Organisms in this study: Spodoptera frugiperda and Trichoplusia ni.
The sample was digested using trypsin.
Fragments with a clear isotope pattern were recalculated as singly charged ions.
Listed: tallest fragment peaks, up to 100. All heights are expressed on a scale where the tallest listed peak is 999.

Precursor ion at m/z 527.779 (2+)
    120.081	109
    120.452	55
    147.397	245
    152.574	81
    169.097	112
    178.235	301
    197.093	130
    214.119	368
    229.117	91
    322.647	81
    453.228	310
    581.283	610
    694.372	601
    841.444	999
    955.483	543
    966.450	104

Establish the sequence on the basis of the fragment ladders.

Precursor (2+) at m/z 527.779: neutral mass 1053.543 Da.

For the y series, read from the C-terminus and start from water plus a proton (19.018):
y? 453.228: +434.210 = an unresolved gap
y? 581.283: +128.055 = Q
y? 694.372: +113.089 = L/I
y? 841.444: +147.072 = F
y? 955.483: +114.039 = N
How far from the last y ion to MH+? 99.07 = V

These steps get as far as VNFLQ{434.210}, leaving the gaps open. I and L are not distinguished.

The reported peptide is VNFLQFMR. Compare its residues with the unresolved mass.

- FMR: calculated 434.210, observed 434.210
Total: 1053.543 Da calculated, 1053.543 Da from the precursor.

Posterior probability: 0.99
Fragment matches: 841.444 y6; 581.283 y4; 694.372 y5; 955.483 y7; 214.119 b2; 453.228 y3; 197.093 b2-NH3; 120.081 F immonium